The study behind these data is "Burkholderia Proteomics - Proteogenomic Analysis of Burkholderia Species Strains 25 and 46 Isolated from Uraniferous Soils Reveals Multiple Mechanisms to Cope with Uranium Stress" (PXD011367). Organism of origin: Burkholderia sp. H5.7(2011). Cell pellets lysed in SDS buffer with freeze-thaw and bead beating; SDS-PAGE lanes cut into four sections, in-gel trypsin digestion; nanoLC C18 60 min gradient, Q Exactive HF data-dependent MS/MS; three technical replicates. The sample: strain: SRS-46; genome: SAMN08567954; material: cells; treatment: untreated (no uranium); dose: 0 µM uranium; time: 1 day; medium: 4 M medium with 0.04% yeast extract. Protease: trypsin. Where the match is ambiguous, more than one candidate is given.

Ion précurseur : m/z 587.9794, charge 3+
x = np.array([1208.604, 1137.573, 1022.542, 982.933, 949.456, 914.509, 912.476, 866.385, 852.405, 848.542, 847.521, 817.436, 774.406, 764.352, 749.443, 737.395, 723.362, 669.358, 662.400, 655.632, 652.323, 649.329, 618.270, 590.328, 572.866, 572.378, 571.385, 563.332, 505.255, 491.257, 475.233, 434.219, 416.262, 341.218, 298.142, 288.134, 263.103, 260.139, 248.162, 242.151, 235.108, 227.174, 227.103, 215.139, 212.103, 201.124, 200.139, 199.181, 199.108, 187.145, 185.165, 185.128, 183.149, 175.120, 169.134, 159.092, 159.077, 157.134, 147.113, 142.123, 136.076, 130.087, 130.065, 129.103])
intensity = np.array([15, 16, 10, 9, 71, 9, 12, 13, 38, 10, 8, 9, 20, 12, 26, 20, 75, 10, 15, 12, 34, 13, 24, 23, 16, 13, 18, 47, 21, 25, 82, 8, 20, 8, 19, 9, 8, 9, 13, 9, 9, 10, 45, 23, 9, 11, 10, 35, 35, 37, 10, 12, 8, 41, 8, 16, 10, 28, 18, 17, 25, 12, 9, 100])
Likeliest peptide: LTPNKADC[Carbamidomethyl]LSVFGIAR
Reliability: 99%
Close rivals: none in contention
Mods: carbamidomethylation on C8; Formula: C77H128N22O23S; Matched intensity: 24%; Backbone bonds with an ion: 8 of 15; Observed mass: 1760.916 Da
Annotation: {"175.120": "y1+", "187.145": "a2+", "215.139": "b2+", "242.151": "internal GIA", "416.262": "y4+", "563.332": "y5+", "662.400": "y6+", "723.362": "b7-NH3+", "774.406": "y14++", "1022.542": "y9+", "1137.573": "y10+", "1208.604": "y11+"}